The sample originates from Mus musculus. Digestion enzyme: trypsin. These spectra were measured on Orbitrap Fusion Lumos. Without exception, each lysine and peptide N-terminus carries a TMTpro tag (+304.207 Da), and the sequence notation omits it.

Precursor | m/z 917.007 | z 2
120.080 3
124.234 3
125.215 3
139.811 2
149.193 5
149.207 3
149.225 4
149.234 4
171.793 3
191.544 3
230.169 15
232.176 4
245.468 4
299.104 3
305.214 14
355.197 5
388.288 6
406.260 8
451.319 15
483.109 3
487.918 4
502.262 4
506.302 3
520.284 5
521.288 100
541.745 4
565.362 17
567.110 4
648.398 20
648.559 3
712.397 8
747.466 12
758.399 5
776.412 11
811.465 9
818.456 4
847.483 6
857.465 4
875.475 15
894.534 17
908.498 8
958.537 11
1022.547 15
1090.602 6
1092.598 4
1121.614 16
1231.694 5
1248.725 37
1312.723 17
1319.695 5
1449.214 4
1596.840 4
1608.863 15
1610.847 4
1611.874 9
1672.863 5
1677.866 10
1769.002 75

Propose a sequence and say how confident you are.
TDPGTVFVM[Oxidation]NK [0.99]

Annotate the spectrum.
120.080 (imm(F)), 305.214 (cleaved tag), 355.197 (internal PGTV), 406.260 (b(1)), 451.319 (y(1)), 502.262 (internal PGTVF), 521.288 (b(2)), 565.362 (y(2)), 648.398 (y(3)-CH4SO), 712.397 (y(3)), 747.466 (y(4)-CH4SO), 758.399 (b(5)-H2O), 776.412 (b(5)), 811.465 (y(4)), 847.483 (a(6)), 857.465 (b(6)-H2O), 875.475 (b(6)), 894.534 (y(5)-CH4SO), 908.498 (parent-NH3^2), 958.537 (y(5)), 1022.547 (b(7)), 1121.614 (b(8)), 1248.725 (y(9)-CH4SO), 1312.723 (y(9))

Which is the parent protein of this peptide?
Large ribosomal subunit protein mL39 (Mrpl39, Q9JKF7), residues 70 to 80.

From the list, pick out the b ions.
b1, b2, b5, b6, b7 and b8.